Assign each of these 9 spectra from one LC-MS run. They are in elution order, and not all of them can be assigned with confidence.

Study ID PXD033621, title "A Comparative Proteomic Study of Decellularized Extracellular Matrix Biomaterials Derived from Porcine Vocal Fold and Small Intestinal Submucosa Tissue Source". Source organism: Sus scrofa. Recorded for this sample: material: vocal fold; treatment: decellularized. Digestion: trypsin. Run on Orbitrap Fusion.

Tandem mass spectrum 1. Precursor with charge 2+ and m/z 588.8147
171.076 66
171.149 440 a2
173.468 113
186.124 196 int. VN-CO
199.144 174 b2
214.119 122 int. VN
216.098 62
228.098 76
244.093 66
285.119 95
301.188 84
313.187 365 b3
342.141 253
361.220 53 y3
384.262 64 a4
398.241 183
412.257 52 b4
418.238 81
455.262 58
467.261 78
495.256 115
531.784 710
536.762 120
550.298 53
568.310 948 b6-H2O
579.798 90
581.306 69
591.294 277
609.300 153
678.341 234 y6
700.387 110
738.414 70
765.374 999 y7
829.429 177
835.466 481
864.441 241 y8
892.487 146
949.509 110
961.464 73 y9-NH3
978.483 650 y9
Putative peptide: VVNVSSTESVR (0.99)
Error: +0.2 ppm
Stretches of unproven order: S6-E8, S9-R11

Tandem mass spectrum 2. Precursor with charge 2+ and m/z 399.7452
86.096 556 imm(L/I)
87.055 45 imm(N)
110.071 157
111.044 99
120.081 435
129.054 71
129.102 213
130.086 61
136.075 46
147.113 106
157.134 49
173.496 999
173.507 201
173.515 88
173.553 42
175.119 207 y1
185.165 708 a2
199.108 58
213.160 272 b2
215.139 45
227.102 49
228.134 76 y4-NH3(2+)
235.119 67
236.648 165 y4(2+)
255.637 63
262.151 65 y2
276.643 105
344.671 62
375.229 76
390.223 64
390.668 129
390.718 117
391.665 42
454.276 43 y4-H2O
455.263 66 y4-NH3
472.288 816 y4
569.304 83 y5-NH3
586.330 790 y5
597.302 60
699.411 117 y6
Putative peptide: VLNPLSR (0.99)
Error: -0.1 ppm
Stretches of unproven order: P4-L5

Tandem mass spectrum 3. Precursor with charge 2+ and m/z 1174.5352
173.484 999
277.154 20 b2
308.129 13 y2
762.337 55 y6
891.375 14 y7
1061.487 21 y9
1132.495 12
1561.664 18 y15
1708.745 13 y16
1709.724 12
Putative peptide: LYVTYFGGDEAAGLEPDLEC[+58.0055]K (0.90)
Error: -0.3 ppm
Stretches of unproven order: L1-Y2, V3-Y5, G7-A12, G13-L14, P16-E19, C20-K21

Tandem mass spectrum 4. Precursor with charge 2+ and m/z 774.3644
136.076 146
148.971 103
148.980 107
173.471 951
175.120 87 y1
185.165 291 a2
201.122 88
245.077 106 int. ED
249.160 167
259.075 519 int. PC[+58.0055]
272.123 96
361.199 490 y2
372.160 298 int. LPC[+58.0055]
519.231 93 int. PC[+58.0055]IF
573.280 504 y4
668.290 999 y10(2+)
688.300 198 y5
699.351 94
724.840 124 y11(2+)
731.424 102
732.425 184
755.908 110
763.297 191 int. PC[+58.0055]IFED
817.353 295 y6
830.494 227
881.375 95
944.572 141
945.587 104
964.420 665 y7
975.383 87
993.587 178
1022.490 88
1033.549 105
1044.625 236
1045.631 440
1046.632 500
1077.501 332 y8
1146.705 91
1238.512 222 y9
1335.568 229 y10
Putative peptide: VLPC[+58.0055]IFEDPDWR (0.99)
Error: +1.1 ppm
Stretches of unproven order: P9-D10

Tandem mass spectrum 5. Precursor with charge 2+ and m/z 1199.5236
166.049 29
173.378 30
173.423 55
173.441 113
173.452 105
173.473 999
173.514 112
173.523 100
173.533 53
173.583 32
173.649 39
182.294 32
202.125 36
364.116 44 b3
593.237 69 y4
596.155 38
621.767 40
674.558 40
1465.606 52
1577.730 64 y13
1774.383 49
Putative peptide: M[+15.9949]ESDLTQLQSEVEEAVQEC[+58.0055]R (0.60) or another sequence or form (0.40)

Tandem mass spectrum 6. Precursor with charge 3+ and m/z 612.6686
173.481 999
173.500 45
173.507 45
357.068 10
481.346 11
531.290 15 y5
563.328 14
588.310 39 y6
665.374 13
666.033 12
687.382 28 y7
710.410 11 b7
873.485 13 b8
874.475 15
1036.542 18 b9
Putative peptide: TPLIADVYYIVGGTTPR (0.90)
Error: +0.6 ppm
Stretches of unproven order: T1-V7, G13-R17

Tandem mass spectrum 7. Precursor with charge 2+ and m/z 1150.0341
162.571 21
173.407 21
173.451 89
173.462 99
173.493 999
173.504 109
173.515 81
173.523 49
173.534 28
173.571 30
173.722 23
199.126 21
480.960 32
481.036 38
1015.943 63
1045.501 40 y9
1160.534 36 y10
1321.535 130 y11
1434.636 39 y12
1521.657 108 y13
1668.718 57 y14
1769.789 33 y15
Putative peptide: VLGPYTFSIC[+58.0055]DTSGFSDYIR (0.90)
Error: +1.0 ppm
Stretches of unproven order: V1-Y5, T12-R20

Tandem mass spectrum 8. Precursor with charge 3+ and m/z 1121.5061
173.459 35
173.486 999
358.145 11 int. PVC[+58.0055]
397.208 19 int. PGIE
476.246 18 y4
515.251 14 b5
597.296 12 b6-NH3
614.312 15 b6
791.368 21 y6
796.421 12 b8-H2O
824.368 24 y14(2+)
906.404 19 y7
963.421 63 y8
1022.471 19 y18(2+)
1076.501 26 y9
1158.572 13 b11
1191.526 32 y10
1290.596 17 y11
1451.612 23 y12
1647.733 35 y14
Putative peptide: TNADLVSLSQEC[+58.0055]PGIEPVC[+58.0055]VDLGDWEATER (0.90)
Error: -0.0 ppm
Stretches of unproven order: T1-L5, S7-E11, P13-E16, P17-V18, W25-E26, A27-R30

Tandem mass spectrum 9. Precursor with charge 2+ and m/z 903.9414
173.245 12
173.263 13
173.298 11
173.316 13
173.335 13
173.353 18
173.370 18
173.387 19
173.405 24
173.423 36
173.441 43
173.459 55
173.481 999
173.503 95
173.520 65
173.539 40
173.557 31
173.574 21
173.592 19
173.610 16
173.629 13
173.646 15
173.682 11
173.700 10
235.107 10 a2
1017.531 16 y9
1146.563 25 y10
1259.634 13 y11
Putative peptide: DFVDALEDSLEEVAVR (0.60) or another sequence or form (0.40)